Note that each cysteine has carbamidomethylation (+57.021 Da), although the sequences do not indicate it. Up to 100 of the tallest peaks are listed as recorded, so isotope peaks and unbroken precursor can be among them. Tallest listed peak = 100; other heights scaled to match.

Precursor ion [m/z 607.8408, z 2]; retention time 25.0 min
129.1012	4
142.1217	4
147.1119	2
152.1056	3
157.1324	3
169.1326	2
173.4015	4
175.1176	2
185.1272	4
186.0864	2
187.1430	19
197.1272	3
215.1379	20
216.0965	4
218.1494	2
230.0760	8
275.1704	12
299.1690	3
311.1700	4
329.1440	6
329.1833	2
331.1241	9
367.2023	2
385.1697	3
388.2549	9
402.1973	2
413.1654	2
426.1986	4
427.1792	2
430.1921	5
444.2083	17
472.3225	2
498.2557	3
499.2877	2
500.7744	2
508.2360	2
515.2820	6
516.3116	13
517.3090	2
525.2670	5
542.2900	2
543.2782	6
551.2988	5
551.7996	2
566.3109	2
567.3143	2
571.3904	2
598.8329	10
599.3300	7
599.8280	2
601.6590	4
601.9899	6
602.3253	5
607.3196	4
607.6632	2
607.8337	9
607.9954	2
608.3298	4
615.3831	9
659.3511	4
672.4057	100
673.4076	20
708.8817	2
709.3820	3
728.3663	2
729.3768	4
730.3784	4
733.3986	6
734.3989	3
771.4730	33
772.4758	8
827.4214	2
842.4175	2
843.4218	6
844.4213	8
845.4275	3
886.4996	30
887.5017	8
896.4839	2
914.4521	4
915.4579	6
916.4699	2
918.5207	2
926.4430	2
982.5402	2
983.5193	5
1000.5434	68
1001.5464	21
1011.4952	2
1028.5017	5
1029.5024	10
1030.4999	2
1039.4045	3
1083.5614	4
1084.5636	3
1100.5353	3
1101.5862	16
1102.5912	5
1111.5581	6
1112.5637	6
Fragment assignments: 147.1119 y1 +K; 218.1494 y2 +A; 275.1704 y3 +G; 388.2549 y4 +I; 516.3116 y5 +Q; 615.3831 y6 +V; 672.4057 y7 +G; 771.4730 y8 +V; 886.4996 y9 +D; 1000.5434 y10 +N; 500.7744 y10²⁺; 1101.5862 y11 +T; 551.2988 y11²⁺; 215.1379 b2 +LT; 329.1833 b3 +N; 444.2083 b4 +D; 543.2782 b5 +V; 827.4214 b8 +GVQ; 129.1012 y1-H2O; 499.2877 y5-NH3; 982.5402 y10-H2O; 983.5193 y10-NH3; 1083.5614 y11-H2O; 542.2900 y11-H2O²⁺; 197.1272 b2-H2O; 311.1700 b3-H2O; 426.1986 b4-H2O; 427.1792 b4-NH3; 525.2670 b5-H2O; 187.1430 a2; 515.2820 a5; 598.8329 prec-H2O²⁺; 216.0965 internal TN; 230.0760 internal ND; 299.1690 internal QIG; 329.1440 internal NDV; 331.1241 internal TND; 430.1921 internal TNDV; 551.7996 y11²⁺ isotope; 599.3300 prec-H2O²⁺ isotope; 599.8280 prec-H2O²⁺ 2nd isotope; 673.4076 y7 isotope; 772.4758 y8 isotope; 887.5017 y9 isotope; 1001.5464 y10 isotope; 1084.5636 y11-H2O isotope; 1102.5912 y11 isotope
Plausible peptides:
#1 LTNDVGVQIGAK 99%
Modified residues: none
Formula: C52H91N15O18
Calculated monoisotopic mass: 1213.6667 Da
Observed mass: 1213.667 Da
Order taken from the database: none

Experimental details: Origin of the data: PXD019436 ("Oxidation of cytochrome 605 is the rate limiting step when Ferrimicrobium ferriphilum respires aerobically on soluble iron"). The sample is from Ferrimicrobium acidiphilum DSM 19497. Experimental condition: run type: fraction series; strain: DSM 19497; material: cells; fraction: basic reverse phase fraction 08. Digestion enzyme: trypsin. Spectra from Orbitrap Fusion, fragmentation method HCD.